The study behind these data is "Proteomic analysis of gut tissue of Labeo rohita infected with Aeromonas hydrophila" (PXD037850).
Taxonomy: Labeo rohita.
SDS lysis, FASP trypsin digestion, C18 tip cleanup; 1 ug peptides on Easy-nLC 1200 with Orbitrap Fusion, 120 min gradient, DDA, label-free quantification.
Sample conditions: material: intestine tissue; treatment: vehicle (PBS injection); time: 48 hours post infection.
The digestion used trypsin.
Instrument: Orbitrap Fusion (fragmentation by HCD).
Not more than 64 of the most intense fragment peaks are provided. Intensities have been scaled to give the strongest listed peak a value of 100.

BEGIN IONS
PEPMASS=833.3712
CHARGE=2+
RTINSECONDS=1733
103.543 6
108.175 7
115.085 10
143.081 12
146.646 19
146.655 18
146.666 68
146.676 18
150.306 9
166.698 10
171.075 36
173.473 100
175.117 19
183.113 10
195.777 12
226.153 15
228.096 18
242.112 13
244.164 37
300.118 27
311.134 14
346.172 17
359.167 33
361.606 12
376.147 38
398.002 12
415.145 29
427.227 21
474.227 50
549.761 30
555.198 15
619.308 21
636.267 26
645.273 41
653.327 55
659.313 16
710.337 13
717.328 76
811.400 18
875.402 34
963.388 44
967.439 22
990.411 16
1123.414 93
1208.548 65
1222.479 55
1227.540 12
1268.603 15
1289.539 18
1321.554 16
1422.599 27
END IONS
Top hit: SRTVVC[+57.0215]GSC[+57.0215]GQPSDR
Certainty: 90%
Mods: carbamidomethylation on C6 and carbamidomethylation on C9; Calculated mass: 1664.7359 Da; Error: -4.8 ppm; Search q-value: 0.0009; Protein match: Lamin-A (H4Q32_017489, A0ABQ8LZW0); Observed mass: 1664.728 Da; Residues the ladder does not order: S1-R2, G7-Q11, P12-D14
Assigned peaks:
* 175.117 = y1
* 300.118 = PSD internal
* 359.167 = y3-H2O
* 427.227 = b4-NH3
* 474.227 = y4
* 963.388 = y9
* 990.411 = b9-NH3
* 1123.414 = y10
* 1222.479 = y11
* 1321.554 = y12
* 1422.599 = y13